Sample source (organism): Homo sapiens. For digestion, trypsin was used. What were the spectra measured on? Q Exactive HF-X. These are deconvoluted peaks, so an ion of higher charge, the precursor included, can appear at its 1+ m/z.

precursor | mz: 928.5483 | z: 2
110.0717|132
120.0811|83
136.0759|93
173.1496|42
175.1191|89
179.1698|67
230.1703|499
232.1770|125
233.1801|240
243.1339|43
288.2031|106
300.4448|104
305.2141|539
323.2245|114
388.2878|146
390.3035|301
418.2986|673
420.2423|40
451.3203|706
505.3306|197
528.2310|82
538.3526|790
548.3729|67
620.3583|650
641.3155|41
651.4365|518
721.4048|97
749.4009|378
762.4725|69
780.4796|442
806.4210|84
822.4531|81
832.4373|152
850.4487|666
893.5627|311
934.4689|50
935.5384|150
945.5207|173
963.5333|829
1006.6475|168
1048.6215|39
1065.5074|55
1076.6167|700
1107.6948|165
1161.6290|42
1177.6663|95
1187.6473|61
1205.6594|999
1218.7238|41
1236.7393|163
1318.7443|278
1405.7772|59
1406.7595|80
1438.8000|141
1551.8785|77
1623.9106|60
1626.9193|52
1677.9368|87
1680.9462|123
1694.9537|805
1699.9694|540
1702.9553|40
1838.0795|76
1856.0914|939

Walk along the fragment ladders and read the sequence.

For the precursor at m/z 928.5483 in charge state 2+, the neutral mass is 1855.082 Da.

From a start of water plus a proton (19.018), the y ions read from the C-terminal end:
y1 451.3203: +432.3025 = K(+304.21)
y2 538.3526: +87.0323 = S
y3 651.4365: +113.0839 = L/I
y4 780.4796: +129.0431 = E
y5 893.5627: +113.0831 = L/I
y6 1006.6475: +113.0848 = L/I
y7 1107.6948: +101.0473 = T
y8 1236.7393: +129.0445 = E
y10 1438.8000: +202.0607 = a gap that fits A + M, or D + S (order open)
Delta (MH+ - last y): 417.29 = L/I with the terminal +304.21

b series read N-terminus first; origin at a proton (1.007):
b1 418.2986: +417.2913 = L/I with the terminal +304.21
b2 505.3306: +87.0320 = S
b3 620.3583: +115.0277 = D
b4 749.4009: +129.0426 = E
b5 850.4487: +101.0478 = T
b6 963.5333: +113.0846 = L/I
b7 1076.6167: +113.0834 = L/I
b8 1205.6594: +129.0427 = E
b9 1318.7443: +113.0849 = L/I
b10 1405.7772: +87.0329 = S
(MH+ - H2O) less the final b ion: 432.30 = K(+304.21)

We match the spectrum to [TMTpro]-LSDETLLEISK[TMTpro], calculated mass 1855.080 Da. Telling L from I takes more than these masses.

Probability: 99%
Peak annotations:
internal LE: 243.13
cleaved tag: 305.21
a1: 390.30
b1: 418.30
y1: 451.32
b2: 505.33
y2: 538.35
b3: 620.36
y3: 651.44
a4: 721.40
b4: 749.40
y4-H2O: 762.47
y4: 780.48
a5: 822.45
b5-H2O: 832.44
b5: 850.45
y5: 893.56
a6: 935.54
b6-H2O: 945.52
b6: 963.53
y6: 1006.65
a7: 1048.62
b7: 1076.62
y7: 1107.69
a8: 1177.67
b8-H2O: 1187.65
b8: 1205.66
y8-H2O: 1218.72
y8: 1236.74
b9: 1318.74
b10: 1405.78
y10: 1438.80
prec: 1856.09